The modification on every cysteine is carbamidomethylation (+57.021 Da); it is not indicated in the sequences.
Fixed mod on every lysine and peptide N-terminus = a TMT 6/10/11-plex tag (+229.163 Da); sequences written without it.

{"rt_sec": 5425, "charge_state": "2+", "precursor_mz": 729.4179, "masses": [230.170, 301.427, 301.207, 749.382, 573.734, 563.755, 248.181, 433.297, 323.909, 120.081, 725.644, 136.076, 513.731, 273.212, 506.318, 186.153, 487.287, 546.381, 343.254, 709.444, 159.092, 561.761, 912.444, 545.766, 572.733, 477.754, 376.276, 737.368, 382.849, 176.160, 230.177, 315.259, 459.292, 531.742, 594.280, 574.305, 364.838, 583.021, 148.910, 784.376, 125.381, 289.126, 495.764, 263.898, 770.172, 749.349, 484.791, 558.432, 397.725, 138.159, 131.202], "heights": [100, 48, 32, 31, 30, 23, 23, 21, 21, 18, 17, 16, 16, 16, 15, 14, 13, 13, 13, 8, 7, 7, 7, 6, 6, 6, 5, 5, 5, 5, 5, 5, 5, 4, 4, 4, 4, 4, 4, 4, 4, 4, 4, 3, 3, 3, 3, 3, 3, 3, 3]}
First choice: AWFDYLGK
ID confidence: almost certain, 99%
PTMs: only the fixed ones
Chemical formula: C66[13C]8H106N12[15N]2O16
Precursor error: +6.3 ppm
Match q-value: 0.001
Protein match: Polypeptide N-acetylgalactosaminyltransferase 14 (Galnt14, Q8BVG5)
Protein positions: 290-297
Order taken from the database: F3-D4
Marked peaks: 120.081: F immonium; 136.076: Y immonium; 159.092: W immonium; 230.170: cleaved tag; 273.212: a1; 301.207: b1; 376.276: y1; 433.297: y2; 459.292: a2; 487.287: b2; 546.381: y3; 709.444: y4; 749.382: b4; 912.444: b5

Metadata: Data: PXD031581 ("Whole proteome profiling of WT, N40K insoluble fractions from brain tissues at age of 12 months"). Source species: Mus musculus. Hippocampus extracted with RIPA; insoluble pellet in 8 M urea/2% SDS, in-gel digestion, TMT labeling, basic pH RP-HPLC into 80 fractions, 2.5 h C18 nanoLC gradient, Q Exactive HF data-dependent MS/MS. Experimental condition: run type: fraction series; material: hippocampus; time: 12 months of age; extract: RIPA-insoluble fraction (8 M urea, 2% SDS); tmt mix: wild type and N40K transgenic; fraction: 35. Digested with trypsin. Spectra were acquired by HCD fragmentation; the instrument was Q Exactive HF.